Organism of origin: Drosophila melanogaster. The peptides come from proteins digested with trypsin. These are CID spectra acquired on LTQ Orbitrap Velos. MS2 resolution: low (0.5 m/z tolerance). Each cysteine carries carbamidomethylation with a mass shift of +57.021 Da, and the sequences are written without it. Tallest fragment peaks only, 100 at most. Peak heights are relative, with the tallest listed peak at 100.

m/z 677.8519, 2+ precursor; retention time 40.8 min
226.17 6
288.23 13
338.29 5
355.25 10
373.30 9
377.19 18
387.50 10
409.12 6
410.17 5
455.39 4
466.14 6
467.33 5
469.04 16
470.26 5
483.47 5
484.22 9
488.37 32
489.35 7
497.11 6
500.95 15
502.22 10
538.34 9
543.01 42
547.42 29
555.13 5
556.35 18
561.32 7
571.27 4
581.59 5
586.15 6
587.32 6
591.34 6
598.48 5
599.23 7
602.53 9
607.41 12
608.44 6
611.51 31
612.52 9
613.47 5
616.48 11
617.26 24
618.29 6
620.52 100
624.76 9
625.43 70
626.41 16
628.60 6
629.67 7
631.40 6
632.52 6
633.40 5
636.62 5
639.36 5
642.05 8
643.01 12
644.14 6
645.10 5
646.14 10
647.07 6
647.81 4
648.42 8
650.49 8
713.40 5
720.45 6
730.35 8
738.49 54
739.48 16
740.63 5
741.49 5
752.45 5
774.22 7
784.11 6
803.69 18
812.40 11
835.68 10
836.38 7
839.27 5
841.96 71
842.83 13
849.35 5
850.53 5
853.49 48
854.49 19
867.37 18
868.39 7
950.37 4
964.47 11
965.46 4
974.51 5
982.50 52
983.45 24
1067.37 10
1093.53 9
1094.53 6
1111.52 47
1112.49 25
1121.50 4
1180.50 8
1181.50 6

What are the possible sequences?
DKEEDLHTVLR
Confidence: 99%
Other candidates: none close

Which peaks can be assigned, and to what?
288.23 = y2 | 488.37 = y4 | 625.43 = y5 | 738.49 = y6 | 853.49 = y7 | 982.50 = y8 | 1111.52 = y9 | 556.35 = y9(2+) | 620.52 = y10(2+) | 373.30 = b3 | 502.22 = b4 | 617.26 = b5 | 730.35 = b6 | 867.37 = b7 | 1067.37 = b9 | 607.41 = y5-H2O | 720.45 = y6-H2O | 547.42 = y9-H2O(2+) | 611.51 = y10-H2O(2+) | 226.17 = b2-H2O | 355.25 = b3-H2O | 484.22 = b4-H2O | 599.23 = b5-H2O | 713.40 = b6-NH3 | 849.35 = b7-H2O | 950.37 = b8-H2O | 489.35 = y4 13C | 618.29 = b5 13C | 626.41 = y5 13C | 739.48 = y6 13C | 854.49 = y7 13C | 868.39 = b7 13C | 983.45 = y8 13C | 1112.49 = y9 13C